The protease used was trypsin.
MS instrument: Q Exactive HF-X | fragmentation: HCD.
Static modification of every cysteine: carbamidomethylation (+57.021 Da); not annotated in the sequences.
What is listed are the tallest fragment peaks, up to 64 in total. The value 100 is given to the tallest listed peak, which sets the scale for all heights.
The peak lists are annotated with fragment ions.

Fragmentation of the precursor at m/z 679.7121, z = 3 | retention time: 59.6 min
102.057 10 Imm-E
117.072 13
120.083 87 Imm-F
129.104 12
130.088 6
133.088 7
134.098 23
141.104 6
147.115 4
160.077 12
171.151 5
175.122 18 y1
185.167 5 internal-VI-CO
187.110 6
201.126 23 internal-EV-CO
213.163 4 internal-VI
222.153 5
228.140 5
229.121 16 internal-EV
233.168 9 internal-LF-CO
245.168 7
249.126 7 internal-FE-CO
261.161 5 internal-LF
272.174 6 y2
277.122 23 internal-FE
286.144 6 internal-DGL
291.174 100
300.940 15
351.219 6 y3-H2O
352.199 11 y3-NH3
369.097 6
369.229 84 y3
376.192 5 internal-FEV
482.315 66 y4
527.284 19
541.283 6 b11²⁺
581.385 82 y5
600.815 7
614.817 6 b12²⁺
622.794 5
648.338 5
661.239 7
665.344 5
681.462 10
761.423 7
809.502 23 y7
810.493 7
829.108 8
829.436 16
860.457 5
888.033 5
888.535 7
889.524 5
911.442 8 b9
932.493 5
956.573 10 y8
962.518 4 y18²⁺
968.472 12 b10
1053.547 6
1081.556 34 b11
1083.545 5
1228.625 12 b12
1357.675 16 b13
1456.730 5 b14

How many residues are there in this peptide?
19 residues in total.

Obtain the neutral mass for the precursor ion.
2036.114 Da [(m/z − 1.00728) × 3].

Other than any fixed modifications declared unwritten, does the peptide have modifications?
No.

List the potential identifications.
LGFGVNHADGLFEVVIPPR (99%)

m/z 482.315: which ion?
The peak at m/z 482.315 comes from y4, that is, the last 4 residues (IPPR), charge 1+.

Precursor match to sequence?
The expected m/z is 679.7021, making the error +14.8 ppm.

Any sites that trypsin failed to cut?
Missed sites: 0.